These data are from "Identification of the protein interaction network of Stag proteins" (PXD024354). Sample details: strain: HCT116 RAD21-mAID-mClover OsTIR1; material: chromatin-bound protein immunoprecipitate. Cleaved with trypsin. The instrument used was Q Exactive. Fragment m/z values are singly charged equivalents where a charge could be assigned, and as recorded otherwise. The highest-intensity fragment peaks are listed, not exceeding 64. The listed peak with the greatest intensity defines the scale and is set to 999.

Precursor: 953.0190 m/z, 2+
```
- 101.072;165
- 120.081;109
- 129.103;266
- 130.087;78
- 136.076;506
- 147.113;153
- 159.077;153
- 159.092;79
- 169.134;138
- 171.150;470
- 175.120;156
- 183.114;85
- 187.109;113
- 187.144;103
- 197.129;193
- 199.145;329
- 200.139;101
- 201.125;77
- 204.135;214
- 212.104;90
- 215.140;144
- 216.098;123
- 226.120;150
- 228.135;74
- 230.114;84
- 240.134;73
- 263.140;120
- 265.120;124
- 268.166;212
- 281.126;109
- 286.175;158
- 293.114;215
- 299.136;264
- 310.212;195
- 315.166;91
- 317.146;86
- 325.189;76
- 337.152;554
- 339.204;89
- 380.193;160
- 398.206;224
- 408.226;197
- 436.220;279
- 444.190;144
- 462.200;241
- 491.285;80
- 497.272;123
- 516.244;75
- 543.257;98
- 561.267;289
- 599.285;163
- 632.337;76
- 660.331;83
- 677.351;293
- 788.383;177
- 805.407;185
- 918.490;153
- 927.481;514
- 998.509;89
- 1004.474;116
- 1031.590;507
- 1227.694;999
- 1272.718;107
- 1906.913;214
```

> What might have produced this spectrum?
VVSAGTYPVLIQGETSVGK
Confidence in the match: 0.99
Not ruled out: none close

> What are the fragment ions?
101.072: imm. Q | 129.103: y1-H2O | 130.087: y1-NH3 | 136.076: imm. Y | 147.113: y1 | 159.077: internal SA | 169.134: internal PV-CO | 171.150: a2 | 187.109: y2-NH3 | 197.129: internal PV | 199.145: b2 | 204.135: y2 | 212.104: internal AGT-H2O | 216.098: internal SAG | 230.114: internal AGT | 265.120: internal TY | 268.166: b3-H2O | 286.175: b3 | 310.212: internal PVL | 315.166: internal VSAG | 317.146: internal SAGT | 339.204: b4-H2O | 491.285: y5 | 497.272: b6-H2O | 660.331: b7-H2O | 677.351: y7 | 788.383: y8-NH3 | 805.407: y8 | 918.490: y9 | 1227.694: y12

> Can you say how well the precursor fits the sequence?
Computed m/z 953.0200, giving -1.1 ppm error.

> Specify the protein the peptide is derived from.
Midasin (MDN1, Q9NU22), residues 1072 to 1090.

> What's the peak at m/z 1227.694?
The peak at m/z 1227.694 is the ion y12, which here means the last 12 residues (PVLIQGETSVGK), charge 1+.